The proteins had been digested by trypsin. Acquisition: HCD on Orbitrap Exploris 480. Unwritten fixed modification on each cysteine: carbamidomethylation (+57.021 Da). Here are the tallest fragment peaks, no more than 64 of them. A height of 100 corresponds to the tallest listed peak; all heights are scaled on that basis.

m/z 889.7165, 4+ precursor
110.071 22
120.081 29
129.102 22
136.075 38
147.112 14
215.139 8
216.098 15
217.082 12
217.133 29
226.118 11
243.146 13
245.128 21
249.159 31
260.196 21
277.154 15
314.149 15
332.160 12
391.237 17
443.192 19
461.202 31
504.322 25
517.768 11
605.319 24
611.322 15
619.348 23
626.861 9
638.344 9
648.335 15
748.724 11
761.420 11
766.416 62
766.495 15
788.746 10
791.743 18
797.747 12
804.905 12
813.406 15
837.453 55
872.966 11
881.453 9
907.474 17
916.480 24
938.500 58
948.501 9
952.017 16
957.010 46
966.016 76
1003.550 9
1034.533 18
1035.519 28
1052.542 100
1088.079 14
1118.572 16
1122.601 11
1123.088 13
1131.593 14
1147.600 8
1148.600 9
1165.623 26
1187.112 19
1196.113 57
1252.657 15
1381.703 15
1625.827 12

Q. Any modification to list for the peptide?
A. No, none to report.

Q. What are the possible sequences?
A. YLNKELELDKFITHSVPFSEINTAFDLMLK, probability 99%

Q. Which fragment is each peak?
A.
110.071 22 H immonium
120.081 29 F immonium
129.102 22 y1-H2O
136.075 38 Y immonium
147.112 14 y1
215.139 8 internal IT
216.098 15 internal NT
217.082 12 internal SE
217.133 29 internal PF-CO
226.118 11 ?
243.146 13 internal NK
245.128 21 internal PF
249.159 31 a2
260.196 21 y2
277.154 15 b2
314.149 15 internal PFS-H2O
332.160 12 internal PFS
391.237 17 y3
443.192 19 ?
461.202 31 internal PFSE
504.322 25 y4
517.768 11 y9-H2O++
605.319 24 ?
611.322 15 b15+++
619.348 23 y5
626.861 9 ?
638.344 9 ?
648.335 15 b5
748.724 11 ?
761.420 11 b6
766.416 62 y6
766.495 15 ?
788.746 10 ?
791.743 18 ?
797.747 12 b20+++
804.905 12 y14-NH3++
813.406 15 ?
837.453 55 y7
872.966 11 b14++
881.453 9 ?
907.474 17 b15-H2O++
916.480 24 b15++
938.500 58 y8
948.501 9 ?
952.017 16 ?
957.010 46 b16-H2O++
966.016 76 b16++
1003.550 9 b8
1034.533 18 y9-H2O
1035.519 28 y9-NH3
1052.542 100 y9
1088.079 14 b18++
1118.572 16 b9
1122.601 11 ?
1123.088 13 b19-NH3++
1131.593 14 b19++
1147.600 8 ?
1148.600 9 y10-NH3
1165.623 26 y10
1187.112 19 b20-H2O++
1196.113 57 b20++
1252.657 15 b21++
1381.703 15 y12
1625.827 12 y14

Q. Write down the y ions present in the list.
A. y1, y2, y3, y4, y5, y6, y7, y8, y9, y10, y12 and y14.